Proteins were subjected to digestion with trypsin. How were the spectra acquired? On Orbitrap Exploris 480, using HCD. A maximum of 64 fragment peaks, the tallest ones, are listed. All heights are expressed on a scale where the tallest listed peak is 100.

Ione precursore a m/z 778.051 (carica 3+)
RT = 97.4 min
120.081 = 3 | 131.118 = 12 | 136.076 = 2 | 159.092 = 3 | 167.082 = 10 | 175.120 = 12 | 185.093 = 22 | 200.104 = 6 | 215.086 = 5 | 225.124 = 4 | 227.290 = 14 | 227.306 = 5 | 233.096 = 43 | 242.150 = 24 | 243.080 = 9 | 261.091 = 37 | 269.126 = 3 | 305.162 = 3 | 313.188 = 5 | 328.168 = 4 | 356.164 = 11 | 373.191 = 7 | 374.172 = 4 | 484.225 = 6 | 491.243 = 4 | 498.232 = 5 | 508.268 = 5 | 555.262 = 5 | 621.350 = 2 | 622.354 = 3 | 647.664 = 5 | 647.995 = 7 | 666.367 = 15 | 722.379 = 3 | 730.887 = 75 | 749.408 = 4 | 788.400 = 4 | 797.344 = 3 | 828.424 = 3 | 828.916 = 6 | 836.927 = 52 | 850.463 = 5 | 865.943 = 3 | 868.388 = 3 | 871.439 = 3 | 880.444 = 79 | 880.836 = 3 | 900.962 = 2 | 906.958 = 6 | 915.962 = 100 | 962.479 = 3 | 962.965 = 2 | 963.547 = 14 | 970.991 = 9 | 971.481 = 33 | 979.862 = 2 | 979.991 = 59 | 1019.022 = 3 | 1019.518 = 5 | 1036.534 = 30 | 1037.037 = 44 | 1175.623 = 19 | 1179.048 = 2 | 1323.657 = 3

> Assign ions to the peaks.
175.120: y1; 508.268: y3; 621.350: y4; 749.408: y5; 850.463: y6; 963.547: y7; 1175.623: y9; 666.367: y10++; 730.887: y11++; 788.400: y12++; 836.927: y13++; 880.444: y14++; 915.962: y15++; 979.991: y16++; 1036.534: y17++; 261.091: b2; 374.172: b3; 305.162: y2-NH3; 491.243: y3-NH3; 722.379: y11-NH3++; 871.439: y14-H2O++; 906.958: y15-H2O++; 970.991: y16-H2O++; 971.481: y16-NH3++; 243.080: b2-H2O; 356.164: b3-H2O; 484.225: b4-H2O; 555.262: b5-H2O; 233.096: a2; 167.082: int(SP-H2O); 185.093: int(SP); 200.104: int(QA); 242.150: int(LQ); 313.188: int(LQA); 373.191: int(MLQ); 498.232: int(PDER); 120.081: F immonium; 159.092: W immonium; 1037.037: y17++ M+1

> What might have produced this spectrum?
#1 EMLQASPDERPDITQIWFR	0.99

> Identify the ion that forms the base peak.
What appears at m/z 915.962 is y15++, namely the last 15 residues (ASPDERPDITQIWFR), charge 2+.

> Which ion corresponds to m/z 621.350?
Ion y4 is the peak at m/z 621.350: the last 4 residues (IWFR), charge 1+.